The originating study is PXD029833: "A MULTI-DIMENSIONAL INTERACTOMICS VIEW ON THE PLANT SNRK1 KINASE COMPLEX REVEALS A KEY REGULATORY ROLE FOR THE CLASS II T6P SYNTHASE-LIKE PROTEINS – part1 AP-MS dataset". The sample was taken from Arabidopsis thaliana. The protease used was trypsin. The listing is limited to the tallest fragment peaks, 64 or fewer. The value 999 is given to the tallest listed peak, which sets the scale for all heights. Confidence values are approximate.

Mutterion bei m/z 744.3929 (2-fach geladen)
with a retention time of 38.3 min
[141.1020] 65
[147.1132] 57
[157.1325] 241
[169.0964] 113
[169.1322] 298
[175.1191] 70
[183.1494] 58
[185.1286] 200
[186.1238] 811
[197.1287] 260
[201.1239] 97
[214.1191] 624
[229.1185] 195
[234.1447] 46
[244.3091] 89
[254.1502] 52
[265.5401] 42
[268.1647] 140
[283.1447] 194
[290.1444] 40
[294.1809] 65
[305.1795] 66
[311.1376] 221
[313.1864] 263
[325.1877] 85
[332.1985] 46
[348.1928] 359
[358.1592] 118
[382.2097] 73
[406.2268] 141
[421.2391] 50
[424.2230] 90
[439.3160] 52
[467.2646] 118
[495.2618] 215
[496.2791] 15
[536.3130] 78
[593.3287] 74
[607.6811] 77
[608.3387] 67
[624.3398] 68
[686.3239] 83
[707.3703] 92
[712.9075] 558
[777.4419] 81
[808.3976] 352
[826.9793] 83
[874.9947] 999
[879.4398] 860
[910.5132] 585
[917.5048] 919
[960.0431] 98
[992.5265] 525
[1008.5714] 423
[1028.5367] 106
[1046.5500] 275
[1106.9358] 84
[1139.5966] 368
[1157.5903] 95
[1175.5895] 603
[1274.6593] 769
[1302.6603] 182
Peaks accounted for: 147.1132 y1 +K; 294.1809 y2 +F; 593.3287 y5 +GIE; 707.3703 y6 +N; 917.5048 y8 +PL; 1046.5500 y9 +E; 1175.5895 y10 +E; 1274.6593 y11 +V; 214.1191 b2 +NV; 313.1864 b3 +V; 1028.5367 y9-H2O; 1157.5903 y10-H2O; 424.2230 b4-H2O; 186.1238 a2; 325.1877 internal PLN; 358.1592 internal VEE; 382.2097 internal PLNG
Possible identities:
  NVVEEPLNGIEFK (prob. 0.99)
Modified residues: none | Formula: C67H106N16O22 | Calculated monoisotopic mass: 1486.7668 Da | Mass error: +3.0 ppm | Share of listed intensity explained: 36% | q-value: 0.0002 | Precursor neutral mass: 1486.771 Da | Residues whose order the peaks leave open: N1-V2, P6-L7, G9-E11